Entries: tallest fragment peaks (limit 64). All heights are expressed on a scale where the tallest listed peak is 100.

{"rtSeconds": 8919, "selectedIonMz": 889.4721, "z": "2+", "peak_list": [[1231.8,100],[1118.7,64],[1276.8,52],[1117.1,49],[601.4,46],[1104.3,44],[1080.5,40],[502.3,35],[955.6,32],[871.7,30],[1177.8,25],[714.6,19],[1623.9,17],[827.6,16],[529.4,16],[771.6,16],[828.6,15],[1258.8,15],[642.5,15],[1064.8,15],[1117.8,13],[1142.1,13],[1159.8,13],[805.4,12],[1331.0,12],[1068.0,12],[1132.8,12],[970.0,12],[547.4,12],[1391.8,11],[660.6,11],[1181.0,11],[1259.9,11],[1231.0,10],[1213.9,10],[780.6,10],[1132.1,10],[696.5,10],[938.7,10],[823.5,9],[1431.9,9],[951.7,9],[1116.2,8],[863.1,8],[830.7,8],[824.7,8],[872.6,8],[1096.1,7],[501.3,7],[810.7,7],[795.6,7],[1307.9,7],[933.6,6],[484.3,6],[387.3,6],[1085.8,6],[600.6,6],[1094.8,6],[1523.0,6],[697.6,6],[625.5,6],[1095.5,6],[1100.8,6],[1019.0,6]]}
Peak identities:
| m/z | ion |
|---|---|
| 1231.8 | y10 |
| 1118.7 | y9 |
| 1276.8 | b11 |
| 601.4 | y5 |
| 502.3 | y4 |
| 955.6 | y8 |
| 1177.8 | b10 |
| 714.6 | y6 |
| 1623.9 | b14 |
| 827.6 | y7 |
| 529.4 | b5-H2O |
| 771.6 | y13-H2O^2+ |
| 1258.8 | b11-H2O |
| 642.5 | b6-H2O |
| 1064.8 | b9 |
| 1159.8 | b10-H2O |
| 805.4 | b7-H2O |
| 1331.0 | y11 |
| 547.4 | b5 |
| 1391.8 | b12 |
| 660.6 | b6 |
| 1259.9 | b11-H2O M+1 |
| 780.6 | y13^2+ |
| 696.5 | y6-H2O |
| 938.7 | y8-NH3 |
| 823.5 | b7 |
| 1431.9 | y12 |
| 795.6 | a7 |
| 933.6 | b8-H2O |
| 484.3 | y4-H2O |
| 387.3 | y3 |
| 1523.0 | b13 |
| 697.6 | y6-H2O M+1 |
| 1100.8 | y9-H2O |
Proposed sequence: SMQTVLYQILVDMTK[Label:13C(6)15N(2)]
Reliability: firm
PTMs: a heavy SILAC label on K15
Chemical formula: C72[13C]6H132N16[15N]2O24S2
Calculated mass: 1776.9245 Da
Mass error: +2.9 ppm
Share of listed intensity explained: 62%
Bond coverage: 13 of 14
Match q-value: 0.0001
Protein match: Isoleucine--tRNA ligase (ileS, A6QG93)
Protein positions: 740-754
Species: Staphylococcus aureus
Measured neutral mass: 1776.930 Da

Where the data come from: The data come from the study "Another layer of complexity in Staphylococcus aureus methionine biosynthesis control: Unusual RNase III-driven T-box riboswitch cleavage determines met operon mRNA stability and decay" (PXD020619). Sampled organism(s): Staphylococcus aureus subsp. aureus str. Newman. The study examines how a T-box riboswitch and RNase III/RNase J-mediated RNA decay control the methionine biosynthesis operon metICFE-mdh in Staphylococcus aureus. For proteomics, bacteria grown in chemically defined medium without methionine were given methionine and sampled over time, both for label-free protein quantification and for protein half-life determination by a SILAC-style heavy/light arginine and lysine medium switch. The peptides come from proteins digested with trypsin. Fragmentation type: CID. Fragment tolerance: 0.5 m/z.